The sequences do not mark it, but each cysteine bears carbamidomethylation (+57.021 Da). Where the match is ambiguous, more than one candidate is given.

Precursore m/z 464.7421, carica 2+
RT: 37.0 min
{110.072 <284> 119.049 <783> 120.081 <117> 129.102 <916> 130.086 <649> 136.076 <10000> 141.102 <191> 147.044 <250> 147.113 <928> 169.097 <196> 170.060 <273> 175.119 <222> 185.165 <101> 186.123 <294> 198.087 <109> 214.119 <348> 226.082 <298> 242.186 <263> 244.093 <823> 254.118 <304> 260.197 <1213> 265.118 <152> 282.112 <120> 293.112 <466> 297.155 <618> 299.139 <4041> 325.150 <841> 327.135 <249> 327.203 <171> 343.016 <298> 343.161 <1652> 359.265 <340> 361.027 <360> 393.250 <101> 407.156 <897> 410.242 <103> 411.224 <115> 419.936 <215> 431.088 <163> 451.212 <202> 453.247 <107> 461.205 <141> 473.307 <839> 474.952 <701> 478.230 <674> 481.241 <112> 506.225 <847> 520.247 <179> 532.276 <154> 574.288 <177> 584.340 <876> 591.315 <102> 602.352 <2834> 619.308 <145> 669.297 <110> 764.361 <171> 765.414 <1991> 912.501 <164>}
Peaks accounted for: 147.113 is y1; 260.197 is y2; 359.265 is y3; 473.307 is y4; 602.352 is y5; 765.414 is y6; 327.135 is b2; 129.102 is y1-H2O; 130.086 is y1-NH3; 242.186 is y2-H2O; 584.340 is y5-H2O; 764.361 is b6-H2O; 299.139 is a2; 186.123 is int. NV-CO; 214.119 is int. NV; 226.082 is int. EN-H2O; 244.093 is int. EN; 265.118 is int. YE-CO; 293.112 is int. YE; 325.150 is int. ENV-H2O; 327.203 is int. NVI; 343.161 is int. ENV; 407.156 is int. YEN; 506.225 is int. YENV; 136.076 is imm(Y)
Assignment: YYENVIK
Match confidence: 99%
Monoisotopic mass: 927.4702 Da; Intensity explained: 80%; Cleavages seen: 6 of 6; Protein match: Tyrosine--tRNA ligase, cytoplasmic (YARS1, P54577); Protein positions: 96-102; Protein's organism: Homo sapiens; Measured neutral mass: 927.470 Da

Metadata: Species sampled: Homo sapiens. Fragmentation method: HCD.